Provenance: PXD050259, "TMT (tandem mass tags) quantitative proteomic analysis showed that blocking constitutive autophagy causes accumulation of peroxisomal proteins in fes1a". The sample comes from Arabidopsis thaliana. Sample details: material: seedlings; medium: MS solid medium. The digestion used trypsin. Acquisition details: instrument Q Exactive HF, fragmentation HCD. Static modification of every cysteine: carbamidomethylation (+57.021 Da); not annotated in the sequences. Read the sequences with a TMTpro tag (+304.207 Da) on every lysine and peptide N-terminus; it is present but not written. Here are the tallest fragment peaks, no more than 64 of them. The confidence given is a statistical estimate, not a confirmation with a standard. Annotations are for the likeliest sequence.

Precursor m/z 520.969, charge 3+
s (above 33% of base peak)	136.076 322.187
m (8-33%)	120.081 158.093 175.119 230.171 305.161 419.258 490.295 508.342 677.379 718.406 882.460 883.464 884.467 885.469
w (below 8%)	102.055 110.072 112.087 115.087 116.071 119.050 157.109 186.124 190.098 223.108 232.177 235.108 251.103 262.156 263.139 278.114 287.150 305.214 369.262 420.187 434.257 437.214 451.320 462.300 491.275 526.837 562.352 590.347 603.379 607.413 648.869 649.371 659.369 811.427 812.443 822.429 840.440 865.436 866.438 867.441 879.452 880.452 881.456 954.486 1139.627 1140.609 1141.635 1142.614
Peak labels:
ion	m/z
y(1)	451.320
y(2)	508.342
y(3)	607.413
b(1)	434.257
b(2)	491.275
b(3)	590.347
b(4)	677.379
b(5)	840.440
b(6)	954.486
b(4)-H2O	659.369
b(5)-H2O	822.429
a(3)	562.352
a(5)	812.443
imm. E	102.055
imm. Y	136.076
intact tag	305.214
First choice: EGVSYNVGK
Estimated probability: 99%
Other candidates: nothing close
Monoisotopic mass: 1559.8805 Da; Share of listed intensity explained: 26%; Bond coverage: 8 of 8; Precursor neutral mass: 1559.885 Da; Residues the ladder does not order: none